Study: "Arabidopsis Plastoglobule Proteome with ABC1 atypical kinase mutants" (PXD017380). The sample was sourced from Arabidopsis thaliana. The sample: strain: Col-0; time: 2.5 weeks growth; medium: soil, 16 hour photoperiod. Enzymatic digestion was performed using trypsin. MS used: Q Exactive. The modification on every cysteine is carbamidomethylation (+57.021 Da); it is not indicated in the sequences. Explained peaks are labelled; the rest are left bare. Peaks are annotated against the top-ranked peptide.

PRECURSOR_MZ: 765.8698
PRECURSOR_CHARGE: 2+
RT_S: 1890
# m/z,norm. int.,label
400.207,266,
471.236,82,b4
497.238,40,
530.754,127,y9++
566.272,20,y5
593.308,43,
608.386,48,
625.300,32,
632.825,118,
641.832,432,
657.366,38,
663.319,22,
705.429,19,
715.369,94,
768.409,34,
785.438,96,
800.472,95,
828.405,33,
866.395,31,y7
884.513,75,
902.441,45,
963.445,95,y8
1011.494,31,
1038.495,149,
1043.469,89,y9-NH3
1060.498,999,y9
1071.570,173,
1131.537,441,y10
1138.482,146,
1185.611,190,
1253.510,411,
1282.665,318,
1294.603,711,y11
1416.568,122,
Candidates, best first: {"VHYAPPWNYNGGR": "99%"}
Calculated monoisotopic mass: 1529.7164 Da
Precursor error: +5.6 ppm
Explained intensity: 46%
Bond coverage: 6 of 12
Taxon: Arabidopsis thaliana
Order taken from the database: V1-H2, W7-N8, Y9-R13